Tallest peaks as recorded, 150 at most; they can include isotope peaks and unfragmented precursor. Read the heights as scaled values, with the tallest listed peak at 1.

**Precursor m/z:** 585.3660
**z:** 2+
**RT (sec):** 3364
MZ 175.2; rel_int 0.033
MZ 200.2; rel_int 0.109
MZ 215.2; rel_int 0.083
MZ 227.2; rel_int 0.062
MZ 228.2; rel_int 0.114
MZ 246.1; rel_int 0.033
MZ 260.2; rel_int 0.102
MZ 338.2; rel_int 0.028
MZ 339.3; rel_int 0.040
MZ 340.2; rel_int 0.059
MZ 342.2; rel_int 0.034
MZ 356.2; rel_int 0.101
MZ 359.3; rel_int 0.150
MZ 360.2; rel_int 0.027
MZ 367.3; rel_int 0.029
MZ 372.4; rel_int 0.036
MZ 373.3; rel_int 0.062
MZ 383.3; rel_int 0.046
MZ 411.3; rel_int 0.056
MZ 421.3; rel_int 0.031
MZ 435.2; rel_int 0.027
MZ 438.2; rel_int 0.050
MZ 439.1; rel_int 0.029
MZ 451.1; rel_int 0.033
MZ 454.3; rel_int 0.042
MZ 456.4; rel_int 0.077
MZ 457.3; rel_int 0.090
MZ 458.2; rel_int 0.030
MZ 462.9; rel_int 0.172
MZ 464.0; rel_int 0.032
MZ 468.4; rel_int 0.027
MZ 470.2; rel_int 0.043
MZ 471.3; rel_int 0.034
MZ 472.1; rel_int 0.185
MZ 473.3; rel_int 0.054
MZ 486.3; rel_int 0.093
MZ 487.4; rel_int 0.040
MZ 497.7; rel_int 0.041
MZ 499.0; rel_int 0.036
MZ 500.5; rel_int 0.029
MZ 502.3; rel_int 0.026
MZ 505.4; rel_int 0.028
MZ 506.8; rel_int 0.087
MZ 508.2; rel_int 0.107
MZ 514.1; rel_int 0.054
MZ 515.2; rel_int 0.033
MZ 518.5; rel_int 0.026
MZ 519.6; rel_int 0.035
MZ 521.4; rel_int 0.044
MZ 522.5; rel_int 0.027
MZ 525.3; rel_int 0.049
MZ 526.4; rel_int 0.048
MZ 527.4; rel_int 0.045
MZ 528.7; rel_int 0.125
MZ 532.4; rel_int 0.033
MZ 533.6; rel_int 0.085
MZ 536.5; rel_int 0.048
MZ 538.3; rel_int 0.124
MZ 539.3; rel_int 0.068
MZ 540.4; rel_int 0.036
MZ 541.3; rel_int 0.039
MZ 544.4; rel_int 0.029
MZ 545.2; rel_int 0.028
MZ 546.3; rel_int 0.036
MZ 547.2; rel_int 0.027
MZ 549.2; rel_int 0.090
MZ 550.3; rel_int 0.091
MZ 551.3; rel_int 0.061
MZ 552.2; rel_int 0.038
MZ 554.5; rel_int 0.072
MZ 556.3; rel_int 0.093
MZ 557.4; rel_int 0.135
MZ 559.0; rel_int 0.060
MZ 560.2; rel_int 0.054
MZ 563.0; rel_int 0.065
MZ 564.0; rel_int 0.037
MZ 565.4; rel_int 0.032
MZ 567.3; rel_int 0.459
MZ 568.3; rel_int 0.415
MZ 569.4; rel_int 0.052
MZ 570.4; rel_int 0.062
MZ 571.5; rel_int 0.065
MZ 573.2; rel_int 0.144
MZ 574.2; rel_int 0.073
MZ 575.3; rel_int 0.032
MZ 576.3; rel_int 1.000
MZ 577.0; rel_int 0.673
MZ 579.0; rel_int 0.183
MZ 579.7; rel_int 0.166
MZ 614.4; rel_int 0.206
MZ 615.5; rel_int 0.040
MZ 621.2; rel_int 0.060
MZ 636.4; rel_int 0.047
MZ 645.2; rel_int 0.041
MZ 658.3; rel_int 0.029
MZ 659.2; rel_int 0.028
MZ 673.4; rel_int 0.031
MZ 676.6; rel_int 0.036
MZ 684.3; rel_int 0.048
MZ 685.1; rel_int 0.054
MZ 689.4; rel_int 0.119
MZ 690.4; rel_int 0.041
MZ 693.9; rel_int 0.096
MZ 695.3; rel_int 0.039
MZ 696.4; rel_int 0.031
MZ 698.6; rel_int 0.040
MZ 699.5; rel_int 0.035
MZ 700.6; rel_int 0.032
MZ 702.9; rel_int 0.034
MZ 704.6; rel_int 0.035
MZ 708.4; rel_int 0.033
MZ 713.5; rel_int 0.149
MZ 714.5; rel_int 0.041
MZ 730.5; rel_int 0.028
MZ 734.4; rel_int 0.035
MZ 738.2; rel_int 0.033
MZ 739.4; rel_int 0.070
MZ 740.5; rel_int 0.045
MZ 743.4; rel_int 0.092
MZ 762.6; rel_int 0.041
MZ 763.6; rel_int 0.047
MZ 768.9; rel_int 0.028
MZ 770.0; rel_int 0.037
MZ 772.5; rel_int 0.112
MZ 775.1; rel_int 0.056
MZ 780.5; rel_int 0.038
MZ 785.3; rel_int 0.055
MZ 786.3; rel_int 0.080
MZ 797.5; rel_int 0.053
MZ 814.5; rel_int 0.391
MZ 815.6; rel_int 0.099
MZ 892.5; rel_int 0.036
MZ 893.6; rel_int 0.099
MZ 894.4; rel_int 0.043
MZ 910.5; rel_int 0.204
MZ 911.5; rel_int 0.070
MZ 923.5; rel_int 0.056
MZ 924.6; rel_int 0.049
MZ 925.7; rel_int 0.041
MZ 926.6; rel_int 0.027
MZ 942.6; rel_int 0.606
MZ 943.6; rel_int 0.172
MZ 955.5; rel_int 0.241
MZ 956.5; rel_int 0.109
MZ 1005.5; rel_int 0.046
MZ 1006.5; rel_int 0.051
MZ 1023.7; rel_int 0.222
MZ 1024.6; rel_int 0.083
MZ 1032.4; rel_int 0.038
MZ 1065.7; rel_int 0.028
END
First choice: NLQTVQLLIK
Match probability: 99%
PTMs: none | Calculated mass: 1168.7180 Da | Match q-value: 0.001 | Taxon: Mus musculus | Observed mass: 1168.717 Da | Order not fixed by the main ion series: N1-L2
Fragment matches:
260.2  y2
373.3  y3
486.3  y4
614.4  y5
713.5  y6
814.5  y7
942.6  y8
228.2  b2
457.3  b4
556.3  b5
910.5  b8
1023.7  b9
468.4  y4-H2O
338.2  b3-H2O
538.3  b5-H2O
892.5  b8-H2O
893.6  b8-NH3
200.2  a2
356.2  b3 or y3-NH3
576.3  parent-H2O 2+
458.2  b4 isotope
487.4  y4 isotope
615.5  y5 isotope
714.5  y6 isotope
815.6  y7 isotope
894.4  b8-NH3 isotope
911.5  b8 isotope
943.6  y8 isotope
1024.6  b9 isotope

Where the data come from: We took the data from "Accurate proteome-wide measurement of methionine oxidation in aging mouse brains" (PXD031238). This one is from Mus musculus. The sample: strain: C57BL/6; material: brain cortex. Proteins were digested with trypsin. Setup: Orbitrap Fusion Lumos, CID. The fragment scans are low resolution (about ±0.5 m/z).